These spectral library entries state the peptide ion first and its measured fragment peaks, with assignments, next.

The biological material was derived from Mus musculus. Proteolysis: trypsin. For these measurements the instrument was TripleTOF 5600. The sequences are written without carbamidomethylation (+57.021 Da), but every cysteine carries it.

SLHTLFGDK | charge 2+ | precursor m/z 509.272
<peaks>
* 110.07 -> 2211 Imm-H
* 120.08 -> 545 Imm-F
* 129.10 -> 646
* 130.08 -> 588 y1-NH3
* 136.08 -> 278
* 147.11 -> 674 y1
* 166.10 -> 203
* 173.13 -> 1444 a2
* 187.14 -> 236
* 195.09 -> 479
* 197.13 -> 202
* 201.13 -> 303
* 215.14 -> 337
* 221.10 -> 306
* 226.12 -> 508
* 229.00 -> 202
* 233.15 -> 245
* 239.11 -> 1199 internal HT
* 245.12 -> 263 y2-NH3
* 251.15 -> 269
* 262.14 -> 656 y2
* 262.16 -> 205
* 265.13 -> 202
* 271.01 -> 407
* 290.16 -> 649 y5++
* 316.18 -> 236
* 319.16 -> 586 y3
* 319.17 -> 340
* 320.13 -> 303
* 320.17 -> 648 b3-H2O
* 338.18 -> 1339 b3
* 352.20 -> 245 internal LHT
* 400.20 -> 310
* 400.71 -> 314
* 421.23 -> 273 b4-H2O
* 422.22 -> 195
* 439.23 -> 371 b4
* 466.23 -> 1534 y4
* 481.26 -> 211
* 482.75 -> 211
* 500.29 -> 202
* 500.77 -> 347 precursor-NH3++
* 534.31 -> 409 b5-H2O
* 552.31 -> 257 b5
* 556.32 -> 324
* 579.30 -> 340
* 579.32 -> 851 y5
* 653.31 -> 375
* 662.35 -> 351 y6-H2O
* 671.32 -> 626
* 680.35 -> 1895 y6
* 680.37 -> 2310
* 680.41 -> 202
* 681.40 -> 211
* 688.41 -> 205
* 690.35 -> 404
* 699.38 -> 263 b6
* 799.42 -> 1684 y7-H2O
* 817.42 -> 2239 y7
* 817.42 -> 1848
* 817.47 -> 202
* 871.45 -> 493 b8
* 999.51 -> 1067
* 1017.54 -> 10000 precursor
</peaks>
Est. probability: 0.99